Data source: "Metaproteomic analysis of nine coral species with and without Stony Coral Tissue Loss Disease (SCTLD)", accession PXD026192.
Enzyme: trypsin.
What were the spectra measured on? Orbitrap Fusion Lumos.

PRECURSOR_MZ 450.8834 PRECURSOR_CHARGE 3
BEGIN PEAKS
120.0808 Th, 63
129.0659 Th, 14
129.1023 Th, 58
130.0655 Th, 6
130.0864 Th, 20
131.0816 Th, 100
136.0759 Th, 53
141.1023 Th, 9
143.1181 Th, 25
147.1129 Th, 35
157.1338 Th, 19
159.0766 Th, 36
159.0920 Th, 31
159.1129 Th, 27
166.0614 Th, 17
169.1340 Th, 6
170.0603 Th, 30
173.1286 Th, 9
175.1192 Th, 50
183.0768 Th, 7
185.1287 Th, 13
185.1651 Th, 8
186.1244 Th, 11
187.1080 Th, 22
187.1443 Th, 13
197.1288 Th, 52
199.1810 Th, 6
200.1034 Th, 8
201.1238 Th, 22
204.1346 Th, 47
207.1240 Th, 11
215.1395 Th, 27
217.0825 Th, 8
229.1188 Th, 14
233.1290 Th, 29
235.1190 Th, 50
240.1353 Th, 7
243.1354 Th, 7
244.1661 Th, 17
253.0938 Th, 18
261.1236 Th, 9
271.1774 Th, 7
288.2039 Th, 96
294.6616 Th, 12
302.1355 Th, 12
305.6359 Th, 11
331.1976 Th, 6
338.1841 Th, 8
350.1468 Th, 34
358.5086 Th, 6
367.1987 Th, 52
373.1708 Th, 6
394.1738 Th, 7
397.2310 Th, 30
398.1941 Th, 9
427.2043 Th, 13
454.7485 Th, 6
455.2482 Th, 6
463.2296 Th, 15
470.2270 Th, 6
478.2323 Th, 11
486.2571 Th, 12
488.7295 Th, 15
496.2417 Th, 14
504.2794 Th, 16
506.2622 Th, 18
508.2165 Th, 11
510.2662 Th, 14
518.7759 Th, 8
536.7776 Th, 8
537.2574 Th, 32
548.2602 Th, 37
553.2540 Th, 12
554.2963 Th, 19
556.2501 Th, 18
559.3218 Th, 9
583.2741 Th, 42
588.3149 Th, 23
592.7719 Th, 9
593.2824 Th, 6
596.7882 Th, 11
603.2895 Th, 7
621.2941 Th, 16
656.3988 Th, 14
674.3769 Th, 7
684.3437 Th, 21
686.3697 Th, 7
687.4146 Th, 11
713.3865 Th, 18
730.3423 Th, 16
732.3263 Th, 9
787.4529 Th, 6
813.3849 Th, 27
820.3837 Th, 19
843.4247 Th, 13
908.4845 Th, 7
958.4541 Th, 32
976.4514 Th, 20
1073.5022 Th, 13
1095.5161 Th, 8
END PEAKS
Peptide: SAPHN[Deamidated]LFSEYGK
Conf.: 98%
Theoretical neutral mass: 1349.6252 Da; Precursor error: +2.4 ppm; Intensity explained: 38%; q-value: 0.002; Precursor neutral mass: 1349.628 Da
Peak identities:
120.08 → imm F
129.10 → y(1)-H2O
130.09 → y(1)-NH3
131.08 → a(2)
136.08 → imm Y
147.11 → y(1)
159.08 → b(2)
186.12 → y(2)-H2O
187.11 → y(2)-NH3
204.13 → y(2)
350.15 → PHN[Deamidated] internal
367.20 → y(3)
398.19 → y(10)+++
463.23 → PHN[Deamidated]L internal
478.23 → y(4)-H2O
496.24 → y(4)
508.22 → b(5)
548.26 → y(9)++
583.27 → y(5)
596.79 → y(10)++
603.29 → b(6)-H2O
730.34 → y(6)
843.42 → y(7)
958.45 → y(8)
1095.52 → y(9)